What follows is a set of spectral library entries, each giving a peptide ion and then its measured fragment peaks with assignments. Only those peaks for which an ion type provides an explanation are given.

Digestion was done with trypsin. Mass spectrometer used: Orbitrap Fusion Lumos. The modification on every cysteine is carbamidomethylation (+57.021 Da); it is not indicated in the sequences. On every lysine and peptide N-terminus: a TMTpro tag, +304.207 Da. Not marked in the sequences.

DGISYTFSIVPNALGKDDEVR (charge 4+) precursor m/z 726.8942
120.080 149 imm F
136.075 174 imm Y
274.187 83 y2
283.139 51 int(PNA)
403.229 85 y3
477.262 68 b2
506.612 51 y11+++
518.255 94 y4
561.807 80 y7++
562.352 54 a3
590.346 261 b3
618.348 56 y8++
653.867 64 y9++
659.368 202 b4-H2O
677.378 320 b4
710.889 83 y10++
759.414 999 y11++
808.948 244 y12++
822.429 65 b5-H2O
840.441 248 b5
865.491 70 y13++
909.006 90 y14++
923.478 166 b6-H2O
941.488 149 b6
1157.578 166 b8-H2O
1175.588 55 b8
1517.822 90 y11
Certainty: 99%

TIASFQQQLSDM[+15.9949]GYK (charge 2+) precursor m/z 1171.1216
305.214 407 tag ion
406.261 975 b1
451.318 999 y1
501.335 184 b2-H2O
519.348 919 b2
590.382 923 b3
614.381 239 y2
671.405 658 y3
677.414 598 b4
754.441 636 y4-CH4SO
818.437 500 y4
824.482 294 b5
952.545 547 b6
956.505 536 y6-CH4SO
1020.497 457 y6
1069.586 332 y7-CH4SO
1080.601 460 b7
1139.119 696 prec-CH4SO++
1208.659 450 b8
1321.749 415 b9
1523.801 410 b11
Certainty: 99%

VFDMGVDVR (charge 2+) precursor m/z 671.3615
175.119 159 y1
274.186 999 y2
305.214 88 tag ion
376.288 54 a1
404.281 177 b1
551.356 40 b2
666.376 248 b3
676.341 331 y6
797.418 68 b4
854.436 136 b5
938.438 84 y8
953.513 45 b6
1068.535 233 b7
Certainty: 99%

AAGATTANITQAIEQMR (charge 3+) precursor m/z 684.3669
305.214 166 tag ion
434.219 161 y3
504.310 280 b3
563.260 379 y4
575.345 493 b4
658.386 236 b5-H2O
676.341 282 y5
747.380 620 y6
759.432 230 b6-H2O
848.481 219 b7
875.438 378 y7
962.522 401 b8
976.485 999 y8
Certainty: 99%